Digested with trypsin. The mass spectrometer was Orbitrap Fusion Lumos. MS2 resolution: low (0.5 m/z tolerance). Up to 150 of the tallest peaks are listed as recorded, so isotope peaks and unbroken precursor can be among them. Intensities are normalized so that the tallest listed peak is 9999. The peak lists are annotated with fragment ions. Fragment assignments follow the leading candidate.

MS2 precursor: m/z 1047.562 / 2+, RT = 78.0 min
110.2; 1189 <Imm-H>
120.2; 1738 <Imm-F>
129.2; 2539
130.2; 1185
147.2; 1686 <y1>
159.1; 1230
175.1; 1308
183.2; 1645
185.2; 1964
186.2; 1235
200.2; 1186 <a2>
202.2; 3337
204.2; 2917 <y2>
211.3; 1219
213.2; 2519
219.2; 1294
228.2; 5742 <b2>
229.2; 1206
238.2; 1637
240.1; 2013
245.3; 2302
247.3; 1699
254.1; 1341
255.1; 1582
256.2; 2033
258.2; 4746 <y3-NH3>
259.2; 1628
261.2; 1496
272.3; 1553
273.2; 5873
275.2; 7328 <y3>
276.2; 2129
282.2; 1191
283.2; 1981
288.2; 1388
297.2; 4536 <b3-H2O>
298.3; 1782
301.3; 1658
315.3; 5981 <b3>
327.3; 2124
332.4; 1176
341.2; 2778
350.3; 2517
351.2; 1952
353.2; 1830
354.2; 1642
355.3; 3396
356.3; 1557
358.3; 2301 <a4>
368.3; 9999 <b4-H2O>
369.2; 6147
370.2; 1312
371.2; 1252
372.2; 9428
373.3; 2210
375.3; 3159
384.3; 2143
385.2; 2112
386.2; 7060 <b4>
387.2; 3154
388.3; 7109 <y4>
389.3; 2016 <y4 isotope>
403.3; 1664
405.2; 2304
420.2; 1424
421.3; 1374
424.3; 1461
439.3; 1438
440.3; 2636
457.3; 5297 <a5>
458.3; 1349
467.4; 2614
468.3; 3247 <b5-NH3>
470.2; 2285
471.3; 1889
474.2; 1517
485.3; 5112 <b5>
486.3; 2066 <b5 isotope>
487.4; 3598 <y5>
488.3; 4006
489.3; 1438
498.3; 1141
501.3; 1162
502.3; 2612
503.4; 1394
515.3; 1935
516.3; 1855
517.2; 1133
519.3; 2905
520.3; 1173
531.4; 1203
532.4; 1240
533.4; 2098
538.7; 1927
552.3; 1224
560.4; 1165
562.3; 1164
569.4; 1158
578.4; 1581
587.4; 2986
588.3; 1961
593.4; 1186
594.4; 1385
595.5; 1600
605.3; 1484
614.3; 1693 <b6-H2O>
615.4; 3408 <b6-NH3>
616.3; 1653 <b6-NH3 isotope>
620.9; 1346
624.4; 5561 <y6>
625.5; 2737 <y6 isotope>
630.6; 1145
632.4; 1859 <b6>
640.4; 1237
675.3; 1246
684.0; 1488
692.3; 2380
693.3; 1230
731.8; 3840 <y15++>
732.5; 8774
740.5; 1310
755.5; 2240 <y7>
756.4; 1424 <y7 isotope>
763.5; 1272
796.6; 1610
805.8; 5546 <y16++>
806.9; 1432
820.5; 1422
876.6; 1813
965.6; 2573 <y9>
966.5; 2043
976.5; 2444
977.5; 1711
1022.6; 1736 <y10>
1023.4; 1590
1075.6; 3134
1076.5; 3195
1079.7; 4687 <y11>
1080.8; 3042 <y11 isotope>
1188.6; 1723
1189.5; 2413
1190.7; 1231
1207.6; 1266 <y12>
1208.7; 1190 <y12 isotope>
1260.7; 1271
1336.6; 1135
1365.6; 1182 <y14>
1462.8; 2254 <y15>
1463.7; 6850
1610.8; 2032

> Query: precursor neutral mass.
2093.109 Da, which is the difference m/z − 1.00728 multiplied by 2.

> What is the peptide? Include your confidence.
{"LNSAVFPSAQGGPLMHVIAGK": "very strong, 99%"}

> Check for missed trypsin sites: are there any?
Zero missed sites.

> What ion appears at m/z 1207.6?
m/z 1207.6, ion y12, the last 12 residues (QGGPLMHVIAGK), charge 1+.

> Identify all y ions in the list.
y1, y2, y3, y4, y5, y6, y7, y9, y10, y11, y12, y14, y15 and y16.